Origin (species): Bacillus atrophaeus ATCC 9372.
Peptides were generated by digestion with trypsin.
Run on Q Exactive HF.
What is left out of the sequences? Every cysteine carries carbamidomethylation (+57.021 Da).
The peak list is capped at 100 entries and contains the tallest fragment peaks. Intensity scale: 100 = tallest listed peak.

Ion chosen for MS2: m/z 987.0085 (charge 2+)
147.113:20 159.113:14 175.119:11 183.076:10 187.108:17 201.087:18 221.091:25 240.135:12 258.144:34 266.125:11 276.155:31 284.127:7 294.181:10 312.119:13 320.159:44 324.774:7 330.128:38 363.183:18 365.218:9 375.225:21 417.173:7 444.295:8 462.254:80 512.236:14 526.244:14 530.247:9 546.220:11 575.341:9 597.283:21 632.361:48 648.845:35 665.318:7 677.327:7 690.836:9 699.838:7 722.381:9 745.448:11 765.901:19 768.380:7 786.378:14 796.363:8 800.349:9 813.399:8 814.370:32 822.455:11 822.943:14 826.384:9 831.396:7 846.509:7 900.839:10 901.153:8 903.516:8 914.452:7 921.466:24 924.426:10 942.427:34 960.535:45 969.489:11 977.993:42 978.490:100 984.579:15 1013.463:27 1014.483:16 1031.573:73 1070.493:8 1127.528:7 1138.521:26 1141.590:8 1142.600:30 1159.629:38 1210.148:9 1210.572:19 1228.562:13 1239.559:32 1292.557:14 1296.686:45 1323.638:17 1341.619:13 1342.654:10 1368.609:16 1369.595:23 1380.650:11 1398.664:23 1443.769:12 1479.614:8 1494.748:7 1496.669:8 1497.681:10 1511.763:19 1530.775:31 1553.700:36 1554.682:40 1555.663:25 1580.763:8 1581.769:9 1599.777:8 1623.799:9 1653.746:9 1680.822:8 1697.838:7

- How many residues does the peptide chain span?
  The peptide has 19 residues.

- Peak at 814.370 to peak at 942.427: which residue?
  The gap comes to 128.057. The residue that fits is glutamine (Q), residue mass 128.059.

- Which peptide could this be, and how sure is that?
  EAEISFHQAGGTIGISVEK (strong, 90%)

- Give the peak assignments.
  147.113 y1, 159.113 internal SV-CO, 183.076 b2-H2O, 187.108 internal SV, 201.087 b2, 258.144 y2-H2O, 266.125 internal HQ, 276.155 y2, 312.119 b3-H2O, 330.128 b3, 375.225 y3, 462.254 y4, 512.236 b5-H2O, 530.247 b5, 575.341 y5, 632.361 y6, 648.845 y13^2+, 677.327 b6, 690.836 b14-H2O^2+, 699.838 b14^2+, 722.381 y14^2+, 745.448 y7, 765.901 y15^2+, 786.378 a7, 796.363 b7-H2O, 814.370 b7, 822.455 y16^2+, 846.509 y8, 903.516 y9, 924.426 b8-H2O, 942.427 b8, 960.535 y10, 977.993 precursor-H2O^2+, 978.490 precursor-NH3^2+, 1013.463 b9, 1031.573 y11, 1070.493 b10, 1127.528 b11, 1142.600 y12-NH3, 1159.629 y12, 1210.572 b12-H2O, 1228.562 b12, 1296.686 y13, 1323.638 b13-H2O, 1341.619 b13, 1380.650 b14-H2O, 1398.664 b14, 1443.769 y14, 1494.748 b15-NH3, 1511.763 b15, 1530.775 y15, 1580.763 b16-H2O, 1581.769 b16-NH3, 1680.822 b17-NH3, 1697.838 b17
Likely co-fragmented peptide: YGVVGQETCGPGGIAYGMR, charge 2, m/z 986.46; its peaks: 175.119 y1, 221.091 b2, 320.159 b3, 363.183 y3, 526.244 y4, 597.283 y5, 921.466 y9, 1239.559 y12, 1368.609 y13, 1496.669 y14